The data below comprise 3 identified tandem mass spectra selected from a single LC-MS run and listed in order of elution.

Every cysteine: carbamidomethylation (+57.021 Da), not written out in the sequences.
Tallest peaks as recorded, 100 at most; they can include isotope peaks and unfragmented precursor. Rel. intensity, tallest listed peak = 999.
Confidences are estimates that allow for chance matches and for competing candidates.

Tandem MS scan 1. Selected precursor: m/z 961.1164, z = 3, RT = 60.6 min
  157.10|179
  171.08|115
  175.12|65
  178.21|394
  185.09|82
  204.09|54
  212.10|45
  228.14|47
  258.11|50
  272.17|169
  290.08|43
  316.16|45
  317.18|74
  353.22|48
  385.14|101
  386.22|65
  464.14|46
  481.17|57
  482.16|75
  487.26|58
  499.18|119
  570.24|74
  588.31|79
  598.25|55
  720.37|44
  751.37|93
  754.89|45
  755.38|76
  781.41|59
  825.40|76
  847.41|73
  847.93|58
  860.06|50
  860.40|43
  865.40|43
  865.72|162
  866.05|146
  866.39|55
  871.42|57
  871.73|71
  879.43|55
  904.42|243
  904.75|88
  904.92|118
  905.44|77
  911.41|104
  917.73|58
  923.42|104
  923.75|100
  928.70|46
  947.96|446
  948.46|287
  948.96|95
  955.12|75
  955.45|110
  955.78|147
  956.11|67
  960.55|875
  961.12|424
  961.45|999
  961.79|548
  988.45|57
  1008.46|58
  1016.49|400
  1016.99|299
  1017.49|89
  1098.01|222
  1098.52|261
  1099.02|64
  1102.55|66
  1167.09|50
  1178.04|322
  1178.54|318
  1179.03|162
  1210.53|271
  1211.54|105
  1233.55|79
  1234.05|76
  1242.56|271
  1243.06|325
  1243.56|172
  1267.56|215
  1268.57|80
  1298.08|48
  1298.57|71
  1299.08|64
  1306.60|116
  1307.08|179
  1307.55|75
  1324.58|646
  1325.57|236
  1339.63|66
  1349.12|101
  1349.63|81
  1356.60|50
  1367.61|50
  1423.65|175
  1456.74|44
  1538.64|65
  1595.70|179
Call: LGVQECYHSNGQSYRGTYFTTVTGR - very high, 99%
Explained intensity: 50%
Interpreted peaks: y1 = 175.12, y7 = 781.41, y10 = 1102.55, y13^2+ = 754.89, y15^2+ = 847.41, y17^2+ = 947.96, y18^2+ = 1016.49, y19^2+ = 1098.01, y20^2+ = 1178.04, y21^2+ = 1242.56, y22^2+ = 1306.60, y23^3+ = 904.42, y24^3+ = 923.42, y3-NH3 = 316.16, y21-H2O^2+ = 1233.55, y22-NH3^2+ = 1298.08, precursor-H2O^3+ = 955.12, precursor^3+ = 961.12, y23^3+ M+1 = 904.75, y24^3+ M+1 = 923.75, y17^2+ M+1 = 948.46, y17^2+ M+2 = 948.96, precursor-H2O^3+ M+1 = 955.45, precursor-H2O^3+ M+2 = 955.78, precursor-H2O^3+ M+3 = 956.11, precursor^3+ M+1 = 961.45, precursor^3+ M+2 = 961.79, y18^2+ M+1 = 1016.99, y18^2+ M+2 = 1017.49, y19^2+ M+1 = 1098.52, y19^2+ M+2 = 1099.02, y20^2+ M+1 = 1178.54, y20^2+ M+2 = 1179.03, y21-H2O^2+ M+1 = 1234.05, y21^2+ M+1 = 1243.06, y21^2+ M+2 = 1243.56

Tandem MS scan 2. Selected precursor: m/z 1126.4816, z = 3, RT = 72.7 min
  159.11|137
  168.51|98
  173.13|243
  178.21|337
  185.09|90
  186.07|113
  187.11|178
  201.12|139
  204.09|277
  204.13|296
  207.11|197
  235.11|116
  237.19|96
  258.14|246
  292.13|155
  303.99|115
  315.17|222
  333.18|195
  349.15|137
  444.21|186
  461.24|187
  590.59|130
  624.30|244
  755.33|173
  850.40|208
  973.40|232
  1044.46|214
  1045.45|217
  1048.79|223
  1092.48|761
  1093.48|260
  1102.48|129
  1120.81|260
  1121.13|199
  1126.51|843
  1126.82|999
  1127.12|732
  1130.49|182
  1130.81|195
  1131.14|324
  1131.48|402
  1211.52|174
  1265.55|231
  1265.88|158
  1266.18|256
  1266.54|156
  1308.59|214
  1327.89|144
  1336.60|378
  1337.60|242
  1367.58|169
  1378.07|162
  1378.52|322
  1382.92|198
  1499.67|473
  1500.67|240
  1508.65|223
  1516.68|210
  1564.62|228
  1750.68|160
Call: FSPENTRMEPFYKADGESCSASMMYQEGK - very high, 99%
Explained intensity: 41%
Interpreted peaks: y2 = 204.13, y3 = 333.18, y4 = 461.24, y5 = 624.30, y6 = 755.33, y8 = 973.40, y9 = 1044.46, y12 = 1378.52, y14 = 1564.62, y16 = 1750.68, b2 = 235.11, b9 = 1092.48, b11 = 1336.60, b12 = 1499.67, y2-NH3 = 187.11, y3-H2O = 315.17, y4-NH3 = 444.21, a2 = 207.11, precursor-NH3^3+ = 1120.81, int SP = 185.09, int YQ = 292.13, b9 M+1 = 1093.48, precursor-NH3^3+ M+1 = 1121.13, b11 M+1 = 1337.60, b12 M+1 = 1500.67

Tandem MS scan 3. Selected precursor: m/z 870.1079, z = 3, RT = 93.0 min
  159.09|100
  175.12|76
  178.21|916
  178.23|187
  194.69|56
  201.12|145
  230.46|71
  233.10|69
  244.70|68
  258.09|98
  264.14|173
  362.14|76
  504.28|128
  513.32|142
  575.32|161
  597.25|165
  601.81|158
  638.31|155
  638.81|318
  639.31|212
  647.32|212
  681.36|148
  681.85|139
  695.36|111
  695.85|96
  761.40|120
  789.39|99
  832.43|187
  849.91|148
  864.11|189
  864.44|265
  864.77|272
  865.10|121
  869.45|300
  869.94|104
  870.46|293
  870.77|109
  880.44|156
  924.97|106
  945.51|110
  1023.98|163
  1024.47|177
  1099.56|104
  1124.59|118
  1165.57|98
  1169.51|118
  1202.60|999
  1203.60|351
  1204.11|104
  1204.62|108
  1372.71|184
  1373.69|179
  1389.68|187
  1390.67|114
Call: QYQGHLAVTTHGLPCLAWASAQAK - high, 90%
Explained intensity: 54%
Interpreted peaks: y5 = 504.28, y6 = 575.32, y7 = 761.40, y8 = 832.43, y9 = 945.51, y11 = 1202.60, y11^2+ = 601.81, y13 = 1372.71, b10 = 1099.56, b12^2+ = 647.32, y2-NH3 = 201.12, b5-NH3 = 597.25, b8-NH3 = 880.44, b12-H2O^2+ = 638.31, b12-NH3^2+ = 638.81, b13-NH3 = 1389.68, b13-NH3^2+ = 695.36, a2 = 264.14, precursor-H2O^3+ = 864.11, imm. W = 159.09, b12-NH3^2+ M+1 = 639.31, b13-NH3^2+ M+1 = 695.85, precursor-H2O^3+ M+1 = 864.44, precursor-H2O^3+ M+2 = 864.77, y11 M+1 = 1203.60

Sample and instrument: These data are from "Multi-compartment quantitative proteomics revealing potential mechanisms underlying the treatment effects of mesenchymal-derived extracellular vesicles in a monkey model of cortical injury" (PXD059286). In terms of species, the sample is from Macaca mulatta. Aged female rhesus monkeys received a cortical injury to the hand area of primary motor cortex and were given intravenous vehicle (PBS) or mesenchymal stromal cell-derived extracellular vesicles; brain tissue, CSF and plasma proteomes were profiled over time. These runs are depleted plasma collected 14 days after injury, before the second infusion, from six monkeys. Recorded for this sample: material: depleted plasma; health: cortical injury of primary motor cortex; time: 14 days after injury (before second infusion). Digestion protease: trypsin. Note that the data were acquired on Orbitrap Fusion Lumos with HCD fragmentation.